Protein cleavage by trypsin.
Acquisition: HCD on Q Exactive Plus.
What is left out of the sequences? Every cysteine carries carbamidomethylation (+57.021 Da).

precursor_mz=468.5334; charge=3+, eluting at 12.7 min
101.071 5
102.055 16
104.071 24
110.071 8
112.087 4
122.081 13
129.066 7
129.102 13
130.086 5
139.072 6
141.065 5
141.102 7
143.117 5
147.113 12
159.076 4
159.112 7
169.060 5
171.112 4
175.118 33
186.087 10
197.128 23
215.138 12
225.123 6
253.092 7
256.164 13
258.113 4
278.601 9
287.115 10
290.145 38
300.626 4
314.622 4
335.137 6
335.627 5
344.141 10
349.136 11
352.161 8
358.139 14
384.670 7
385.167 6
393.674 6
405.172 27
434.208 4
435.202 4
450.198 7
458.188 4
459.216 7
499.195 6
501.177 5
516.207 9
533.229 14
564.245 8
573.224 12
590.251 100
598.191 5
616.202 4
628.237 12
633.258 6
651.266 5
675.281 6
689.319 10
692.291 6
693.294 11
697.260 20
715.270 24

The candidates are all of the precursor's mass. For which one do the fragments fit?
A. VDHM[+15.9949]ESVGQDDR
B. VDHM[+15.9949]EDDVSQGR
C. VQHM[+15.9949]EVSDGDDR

A, sequence VDHM[+15.9949]ESVGQDDR.

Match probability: 99%
Explained peaks: 175.118 y1, 290.145 y2, 405.172 y3, 533.229 y4, 590.251 y5, 689.319 y6, 352.161 b3, 499.195 b4, 628.237 b5, 314.622 b5 2+, 715.270 b6, 358.139 b6 2+, 516.207 y4-NH3, 258.113 y4-H2O 2+, 573.224 y5-NH3, 287.115 y5-NH3 2+, 697.260 b6-H2O, 349.136 b6-H2O 2+, 186.087 internal GQ, 253.092 internal DH, 501.177 internal HM[+15.9949]ES, 101.071 immonium Q, 102.055 immonium E, 110.071 immonium H, 112.087 immonium R-NH3